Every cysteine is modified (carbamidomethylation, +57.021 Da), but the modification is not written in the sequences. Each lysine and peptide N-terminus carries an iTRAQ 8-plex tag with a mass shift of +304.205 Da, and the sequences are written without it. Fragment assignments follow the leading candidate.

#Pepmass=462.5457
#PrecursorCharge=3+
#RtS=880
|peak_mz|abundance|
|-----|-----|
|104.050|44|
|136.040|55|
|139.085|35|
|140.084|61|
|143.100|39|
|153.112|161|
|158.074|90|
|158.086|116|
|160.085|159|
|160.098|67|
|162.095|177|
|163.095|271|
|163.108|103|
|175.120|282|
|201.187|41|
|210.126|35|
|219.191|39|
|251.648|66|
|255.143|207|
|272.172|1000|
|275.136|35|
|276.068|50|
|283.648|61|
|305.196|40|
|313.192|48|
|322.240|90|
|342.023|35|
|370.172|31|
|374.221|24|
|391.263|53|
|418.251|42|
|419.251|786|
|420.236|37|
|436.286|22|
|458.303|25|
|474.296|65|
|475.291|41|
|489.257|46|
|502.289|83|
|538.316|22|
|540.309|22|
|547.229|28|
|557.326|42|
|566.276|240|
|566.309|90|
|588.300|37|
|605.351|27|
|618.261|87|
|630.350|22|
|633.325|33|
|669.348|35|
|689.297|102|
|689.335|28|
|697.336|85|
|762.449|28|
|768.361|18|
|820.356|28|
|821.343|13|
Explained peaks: imm. M (104.050) | y1 (175.120) | y2-NH3 (255.143) | y2 (272.172) | y3-NH3 (370.172) | a1 (391.263) | b1 (419.251) | b2-CH4SO (502.289) | y4 (547.229) | y5 (618.261) | a3 (669.348) | y6 (689.297) | b3 (697.336) | b4 (768.361) | y7 (820.356)
Proposed sequence: NM(+15.99)MAACDPR
Confidence: very likely, 85%
Other contenders: NMM(+15.99)AACDPR (long shot, 15%)
Modified residues: oxidation on M2
Chemical formula: C47[13C]7H92N17[15N]O18S3
Explained intensity: 51%
Observed mass: 1384.615 Da
Order not shown by the fragments: C6-D7

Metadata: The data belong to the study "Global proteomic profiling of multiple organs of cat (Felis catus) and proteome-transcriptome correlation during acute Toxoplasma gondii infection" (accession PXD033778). The sample was prepared from Felis catus. Cats were orally infected with Toxoplasma gondii PRU cysts or given PBS, and six organs were harvested on day 7 post-infection. iTRAQ 8-plex proteomics compared infected and control cats in each organ. Experimental condition: time: 7 days post-infection. Enzyme used for proteolysis: trypsin. Acquired on TripleTOF 5600.